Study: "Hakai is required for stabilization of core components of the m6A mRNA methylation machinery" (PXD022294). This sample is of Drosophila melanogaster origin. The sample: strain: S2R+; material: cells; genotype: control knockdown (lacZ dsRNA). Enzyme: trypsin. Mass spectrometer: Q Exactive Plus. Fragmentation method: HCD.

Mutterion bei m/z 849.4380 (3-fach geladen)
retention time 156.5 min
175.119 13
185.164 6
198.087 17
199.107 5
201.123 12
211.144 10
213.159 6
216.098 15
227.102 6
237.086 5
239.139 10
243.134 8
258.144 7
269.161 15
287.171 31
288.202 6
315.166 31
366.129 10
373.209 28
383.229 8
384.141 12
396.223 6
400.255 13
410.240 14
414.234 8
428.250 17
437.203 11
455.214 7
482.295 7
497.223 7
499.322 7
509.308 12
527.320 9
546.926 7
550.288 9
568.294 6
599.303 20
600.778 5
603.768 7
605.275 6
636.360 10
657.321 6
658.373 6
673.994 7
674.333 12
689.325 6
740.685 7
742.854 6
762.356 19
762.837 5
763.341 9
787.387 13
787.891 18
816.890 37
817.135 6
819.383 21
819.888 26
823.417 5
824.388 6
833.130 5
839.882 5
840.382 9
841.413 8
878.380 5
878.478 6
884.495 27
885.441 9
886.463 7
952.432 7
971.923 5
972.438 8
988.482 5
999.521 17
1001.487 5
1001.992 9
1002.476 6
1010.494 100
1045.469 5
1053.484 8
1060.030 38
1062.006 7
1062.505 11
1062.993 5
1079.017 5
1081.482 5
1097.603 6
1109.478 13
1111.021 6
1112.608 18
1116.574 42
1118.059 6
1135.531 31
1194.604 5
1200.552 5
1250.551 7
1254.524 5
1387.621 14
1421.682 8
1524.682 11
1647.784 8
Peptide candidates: {"GTGVIVPTLAIHHDPEFYPEPEK": "99%"}
Mods: none
Chemical formula: C118H176N28O35
Theoretical neutral mass: 2545.2853 Da
Explained intensity: 48%
Bond coverage: 11 of 22
Source protein: Probable cytochrome P450 6a20 (Cyp6a20, Q9V773)
Residues: 394-416
Matched peaks:
int(VI-CO) 185.164
b3-H2O+ 198.087
int(PT) 199.107
int(VI) 213.159
b3+ 216.098
int(PE) 227.102
y2-H2O+ 258.144
a4+ 287.171
b4+ 315.166
y3+ 373.209
int(PTLA) 383.229
a5+ 400.255
b5-H2O+ 410.240
b5+ 428.250
a6+ 499.322
b6-H2O+ 509.308
b6+ 527.320
y5+ 599.303
y12++ 762.837
y12++ iso1 763.341
y13++ 819.383
y13++ iso1 819.888
y17-H2O++ 1001.487
y17-H2O++ iso1 1001.992
y17++ 1010.494
y18++ 1060.030
y19++ 1116.574
y9+ 1135.531
y10+ 1250.551
y11+ 1387.621
y12+ 1524.682